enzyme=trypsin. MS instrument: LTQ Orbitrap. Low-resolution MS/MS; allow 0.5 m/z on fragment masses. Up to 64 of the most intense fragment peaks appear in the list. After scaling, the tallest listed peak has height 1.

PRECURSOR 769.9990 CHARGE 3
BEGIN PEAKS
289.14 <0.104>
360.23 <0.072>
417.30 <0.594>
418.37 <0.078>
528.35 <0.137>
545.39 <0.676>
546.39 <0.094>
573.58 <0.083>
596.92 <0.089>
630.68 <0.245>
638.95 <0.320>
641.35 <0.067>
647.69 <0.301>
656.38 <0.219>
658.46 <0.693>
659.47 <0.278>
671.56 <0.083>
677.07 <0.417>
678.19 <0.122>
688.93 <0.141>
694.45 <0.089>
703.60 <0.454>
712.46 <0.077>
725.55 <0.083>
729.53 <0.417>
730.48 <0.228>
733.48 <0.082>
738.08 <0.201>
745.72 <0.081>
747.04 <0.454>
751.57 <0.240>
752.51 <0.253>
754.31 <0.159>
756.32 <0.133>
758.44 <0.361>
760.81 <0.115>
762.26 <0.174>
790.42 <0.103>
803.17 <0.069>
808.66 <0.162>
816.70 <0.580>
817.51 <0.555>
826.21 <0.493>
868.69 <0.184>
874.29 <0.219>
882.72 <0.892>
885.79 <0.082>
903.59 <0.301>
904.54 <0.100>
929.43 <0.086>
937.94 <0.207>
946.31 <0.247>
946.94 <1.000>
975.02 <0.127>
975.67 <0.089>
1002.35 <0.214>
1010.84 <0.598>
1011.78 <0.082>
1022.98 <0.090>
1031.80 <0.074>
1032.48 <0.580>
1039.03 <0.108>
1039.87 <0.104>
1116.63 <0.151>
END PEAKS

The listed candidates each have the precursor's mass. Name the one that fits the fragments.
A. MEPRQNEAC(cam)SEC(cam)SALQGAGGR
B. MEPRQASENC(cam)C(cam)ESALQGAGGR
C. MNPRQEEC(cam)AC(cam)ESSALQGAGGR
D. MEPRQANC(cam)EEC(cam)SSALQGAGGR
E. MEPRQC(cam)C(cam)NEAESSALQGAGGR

Answer: C

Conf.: 99%
Labelled peaks: y3+ (289.14) | y4+ (360.23) | y5+ (417.30) | y6+ (545.39) | y7+ (658.46) | y8+ (729.53) | y9+ (816.70) | y10+ (903.59) | y12++ (596.92) | y18+++ (656.38) | b6+ (756.32) | b9+ (1116.63) | b10++ (638.95) | b11++ (703.60) | b12++ (747.04) | b13++ (790.42) | b14++ (826.21) | b15++ (882.72) | b18++ (1010.84) | b19++ (1039.03) | y6-NH3+ (528.35) | y7-NH3+ (641.35) | b11-H2O++ (694.45) | b12-H2O++ (738.08) | y5+ iso1 (418.37) | y6+ iso1 (546.39) | y7+ iso1 (659.47) | y8+ iso1 (730.48) | y10+ iso1 (904.54)